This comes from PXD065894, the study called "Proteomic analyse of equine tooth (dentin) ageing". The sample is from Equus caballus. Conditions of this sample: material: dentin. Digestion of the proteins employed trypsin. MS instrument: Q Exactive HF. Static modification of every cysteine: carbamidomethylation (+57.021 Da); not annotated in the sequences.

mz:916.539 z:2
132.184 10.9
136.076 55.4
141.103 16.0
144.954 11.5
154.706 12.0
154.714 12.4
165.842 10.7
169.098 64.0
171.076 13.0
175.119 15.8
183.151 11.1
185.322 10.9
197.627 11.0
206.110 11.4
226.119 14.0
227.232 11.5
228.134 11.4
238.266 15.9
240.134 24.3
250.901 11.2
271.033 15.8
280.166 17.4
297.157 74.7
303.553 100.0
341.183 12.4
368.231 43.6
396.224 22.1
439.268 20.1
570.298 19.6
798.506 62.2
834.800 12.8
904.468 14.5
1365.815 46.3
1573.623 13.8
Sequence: PAAGVAPGAQTLPLTLGGLK
Match confidence: fairly confident
Mods: none | Molecular formula: C83H142N22O24 | Intensity explained: 46% | Bonds covered: 6 of 19 | Protein: Amelotin (AMTN, A0A9L0SF46) | Location: 71-90 | Taxon: Equus caballus | Cleavage: one end was not made by the enzyme
Interpreted peaks: 141.103 = a2, 169.098 = b2, 226.119 = int(APG), 228.134 = int(AGV), 240.134 = b3, 297.157 = b4, 368.231 = a5, 396.224 = b5, 798.506 = y8, 1365.815 = y14